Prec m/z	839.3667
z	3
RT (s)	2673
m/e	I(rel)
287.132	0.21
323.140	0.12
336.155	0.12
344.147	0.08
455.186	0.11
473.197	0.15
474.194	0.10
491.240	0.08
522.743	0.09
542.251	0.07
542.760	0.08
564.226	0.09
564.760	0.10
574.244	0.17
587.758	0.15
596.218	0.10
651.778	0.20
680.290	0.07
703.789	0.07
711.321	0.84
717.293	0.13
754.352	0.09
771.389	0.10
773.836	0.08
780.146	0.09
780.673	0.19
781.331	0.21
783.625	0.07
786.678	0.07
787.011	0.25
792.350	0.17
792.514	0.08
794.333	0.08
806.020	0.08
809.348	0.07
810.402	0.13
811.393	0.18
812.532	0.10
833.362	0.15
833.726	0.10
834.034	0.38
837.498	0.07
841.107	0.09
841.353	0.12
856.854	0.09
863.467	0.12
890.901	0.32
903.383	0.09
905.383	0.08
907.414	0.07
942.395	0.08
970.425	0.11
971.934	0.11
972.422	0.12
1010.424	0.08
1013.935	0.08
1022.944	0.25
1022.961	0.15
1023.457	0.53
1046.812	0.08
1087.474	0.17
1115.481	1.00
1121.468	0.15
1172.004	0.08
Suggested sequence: TGQGETYAVHEEMLC(+57.02)VGDFSTGK [very likely, 90%]
Mods: carbamidomethylation on C15 | Calculated mass: 2515.0995 Da | Precursor mass error: -8.4 ppm | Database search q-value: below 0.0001 | Residues the ladder does not order: T1-G2, Y7-V9, G17-K23
Identified fragments: b3 (287.132), internal-TYA (336.155), b4 (344.147), b5-H2O (455.186), b5 (473.197), b10^2 (522.743), y10^2 (542.251), b6 (574.244), b12^2 (651.778), y7 (711.321), b13^2 (717.293), b14^2 (773.836), y21^3 (786.678), y8 (810.402), prec-H2O^3 (833.362), b16^2 (903.383), b9 (907.414), y9 (970.425), y17^2 (971.934), y18-NH3^2 (1013.935), y20^2 (1115.481)

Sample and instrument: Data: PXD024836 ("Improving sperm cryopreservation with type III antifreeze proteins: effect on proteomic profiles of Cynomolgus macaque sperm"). Sample details: organism: Macaca fascicularis; material: sperm. The peptides come from proteins digested with trypsin. Acquisition instrument: timsTOF Pro.